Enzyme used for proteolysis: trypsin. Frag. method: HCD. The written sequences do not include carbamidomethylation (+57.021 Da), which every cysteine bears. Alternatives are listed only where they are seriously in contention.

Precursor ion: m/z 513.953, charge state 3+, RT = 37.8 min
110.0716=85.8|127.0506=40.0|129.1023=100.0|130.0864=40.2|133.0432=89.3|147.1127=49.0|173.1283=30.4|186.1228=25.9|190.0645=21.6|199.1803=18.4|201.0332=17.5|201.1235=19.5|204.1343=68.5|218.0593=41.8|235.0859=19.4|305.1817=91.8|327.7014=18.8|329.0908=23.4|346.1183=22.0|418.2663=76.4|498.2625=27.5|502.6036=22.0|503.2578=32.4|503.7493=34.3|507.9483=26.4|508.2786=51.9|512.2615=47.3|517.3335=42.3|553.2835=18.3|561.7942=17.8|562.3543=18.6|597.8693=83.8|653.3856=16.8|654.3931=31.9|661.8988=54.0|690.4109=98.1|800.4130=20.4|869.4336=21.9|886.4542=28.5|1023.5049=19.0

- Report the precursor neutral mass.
  From (m/z − 1.00728) × 3 we get 1538.837 Da.

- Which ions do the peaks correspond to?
  y1 +K (147.1127) | y2 +G (204.1343) | y3 +T (305.1817) | y4 +L (418.2663) | y5 +V (517.3335) | y6 +H (654.3931) | y6²⁺ (327.7014) | y10²⁺ (562.3543) | y11²⁺ +A (597.8693) | y12²⁺ +Q (661.8988) | y13²⁺ +G (690.4109) | b2 +CG (218.0593) | b3 +Q (346.1183) | b8 (886.4542) | b9²⁺ +H (512.2615) | b10²⁺ +V (561.7942) | y1-H2O (129.1023) | y1-NH3 (130.0864) | y2-H2O (186.1228) | y4-NH3²⁺ (201.1235) | y12-NH3²⁺ (653.3856) | b3-NH3 (329.0908) | b8-NH3 (869.4336) | b9-H2O²⁺ (503.2578) | b9-NH3²⁺ (503.7493) | b10-NH3²⁺ (553.2835) | a1 (133.0432) | a2 (190.0645) | prec-H2O³⁺ (507.9483) | prec-NH3³⁺ (508.2786) | Imm-H (110.0716)

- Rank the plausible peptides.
  CGQAVRLTHVLTGK
Conf.: 99%

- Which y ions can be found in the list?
  y1, y2, y3, y4, y5, y6, y10, y11, y12 and y13.

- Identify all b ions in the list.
  b2, b3, b8, b9 and b10.